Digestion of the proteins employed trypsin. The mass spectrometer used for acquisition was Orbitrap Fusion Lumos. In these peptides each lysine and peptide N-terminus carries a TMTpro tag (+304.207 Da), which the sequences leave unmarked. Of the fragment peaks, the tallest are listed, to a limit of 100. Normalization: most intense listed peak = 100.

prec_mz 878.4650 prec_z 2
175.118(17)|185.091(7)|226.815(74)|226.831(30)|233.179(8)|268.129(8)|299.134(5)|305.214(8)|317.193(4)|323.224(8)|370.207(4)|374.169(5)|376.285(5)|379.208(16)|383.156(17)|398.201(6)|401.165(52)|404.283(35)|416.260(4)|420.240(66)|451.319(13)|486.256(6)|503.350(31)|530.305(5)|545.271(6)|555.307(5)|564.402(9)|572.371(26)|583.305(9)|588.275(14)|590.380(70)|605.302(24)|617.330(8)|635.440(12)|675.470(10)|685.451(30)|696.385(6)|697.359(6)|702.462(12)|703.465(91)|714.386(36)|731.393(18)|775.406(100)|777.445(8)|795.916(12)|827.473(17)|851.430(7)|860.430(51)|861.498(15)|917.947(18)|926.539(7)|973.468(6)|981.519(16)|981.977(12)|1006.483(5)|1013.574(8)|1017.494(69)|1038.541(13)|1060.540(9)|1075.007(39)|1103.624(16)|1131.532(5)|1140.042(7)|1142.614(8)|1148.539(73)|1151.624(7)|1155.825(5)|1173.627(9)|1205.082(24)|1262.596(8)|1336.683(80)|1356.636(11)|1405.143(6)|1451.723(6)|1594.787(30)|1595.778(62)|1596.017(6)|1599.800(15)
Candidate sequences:
1. N[Deamidated]YLGIDGIPEFGR (prob. 99%)
Theoretical neutral mass: 1754.9164 Da; Cleavages seen: 8 of 12; Neutral mass: 1754.915 Da; Order not fixed by the main ion series: G4-D6, P9-E10, F11-G12
Interpreted peaks:
775.406: y7
1336.683: y12
420.240: b1
605.302: y5
175.118: y1
379.208: y3
981.519: b6
588.275: y5-NH3
1038.541: b7
583.305: b2
1060.540: y10
1173.627: y11
305.214: tag ion
1151.624: b8
696.385: b3
555.307: a2
374.169: int PEF